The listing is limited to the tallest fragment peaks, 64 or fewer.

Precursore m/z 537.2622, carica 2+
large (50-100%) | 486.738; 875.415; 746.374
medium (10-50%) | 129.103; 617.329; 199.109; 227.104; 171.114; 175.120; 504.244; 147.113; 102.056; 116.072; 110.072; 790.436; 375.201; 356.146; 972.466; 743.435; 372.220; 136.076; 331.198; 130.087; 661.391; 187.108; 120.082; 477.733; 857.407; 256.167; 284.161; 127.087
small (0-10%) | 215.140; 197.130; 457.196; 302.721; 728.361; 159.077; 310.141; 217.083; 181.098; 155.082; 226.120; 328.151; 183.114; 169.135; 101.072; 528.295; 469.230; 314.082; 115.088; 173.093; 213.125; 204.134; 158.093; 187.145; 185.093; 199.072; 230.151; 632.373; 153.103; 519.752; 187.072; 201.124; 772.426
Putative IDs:
1) TPEELQ(deam)AER (very strong, 99%)
Modifications: deamidation on Q6; Formula: C44H72N12O19; Calculated mass: 1072.5037 Da; Matched intensity: 58%; Backbone bonds with an ion: 7 of 8; Protein's organism: Homo sapiens; Neutral mass: 1072.510 Da; Stretches of unproven order: A7-E8
Annotated peaks:
- immonium E, 102.056
- y1-NH3, 158.093
- a2, 171.114
- y1, 175.120
- b2-H2O, 181.098
- b2, 199.109
- int PE, 227.104
- b3-H2O, 310.141
- b3, 328.151
- int PEE, 356.146
- y3, 375.201
- b4, 457.196
- int PEEL, 469.230
- y8-H2O^2, 477.733
- y8^2, 486.738
- y4, 504.244
- y5, 617.329
- y6-H2O, 728.361
- y6, 746.374
- y7-H2O, 857.407
- y7, 875.415
- y8, 972.466

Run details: Source organism: Homo sapiens. Conditions of this sample: material: saliva; clinical group: healthy; fraction: 5. The proteins underwent trypsin digestion. The technique used to fragment the peptides was HCD.